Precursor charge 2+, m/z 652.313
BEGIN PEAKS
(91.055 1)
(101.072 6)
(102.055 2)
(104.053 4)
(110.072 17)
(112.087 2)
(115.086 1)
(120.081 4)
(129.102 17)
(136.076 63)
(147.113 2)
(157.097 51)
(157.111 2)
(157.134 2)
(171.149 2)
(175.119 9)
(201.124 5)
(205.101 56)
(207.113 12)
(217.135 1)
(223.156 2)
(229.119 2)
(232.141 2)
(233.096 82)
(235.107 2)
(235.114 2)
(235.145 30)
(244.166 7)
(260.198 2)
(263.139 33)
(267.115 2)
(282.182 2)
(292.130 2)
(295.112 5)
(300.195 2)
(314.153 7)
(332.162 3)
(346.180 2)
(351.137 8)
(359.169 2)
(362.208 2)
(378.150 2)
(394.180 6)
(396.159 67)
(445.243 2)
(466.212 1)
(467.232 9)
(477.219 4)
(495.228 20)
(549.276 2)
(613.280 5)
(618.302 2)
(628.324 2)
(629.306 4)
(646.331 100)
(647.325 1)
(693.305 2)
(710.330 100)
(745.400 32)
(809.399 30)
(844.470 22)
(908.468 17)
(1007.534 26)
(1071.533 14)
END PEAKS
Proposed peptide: TMYVVPFSM[Oxidation]GR, 0.99
Modifications: oxidation on M9; Elemental formula: C58H90N14O16S2; Calculated mass: 1302.6101 Da; Cleavages seen: 8 of 10; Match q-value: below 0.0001; Observed mass: 1302.611 Da; Residues whose order the peaks leave open: T1-M2, S8-M9
Ion assignments:
104.053 immonium M
112.087 immonium R-NH3
120.081 immonium F
136.076 immonium Y
175.119 y1+
205.101 a2+
207.113 internal-FS-CO
232.141 y2+
233.096 b2+
235.107 internal-FS
235.145 internal-YV-CO
263.139 internal-YV
267.115 internal-MY-CO
295.112 internal-MY
314.153 internal-PFS-H2O
332.162 internal-PFS
362.208 internal-YVV
378.150 b3-H2O+
394.180 internal-MYV
396.159 b3+
466.212 y4+
467.232 a4+
477.219 b4-H2O+
495.228 b4+
549.276 y5-CH4SO+
613.280 y5+
646.331 y6-CH4SO+
693.305 y6-NH3+
710.330 y6+
745.400 y7-CH4SO+
809.399 y7+
844.470 y8-CH4SO+
908.468 y8+
1007.534 y9-CH4SO+
1071.533 y9+

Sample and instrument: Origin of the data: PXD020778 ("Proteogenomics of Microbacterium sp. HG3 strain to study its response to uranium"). Sampled organism(s): Microbacterium sp. The peptides come from proteins digested with trypsin. The data come from Q Exactive HF.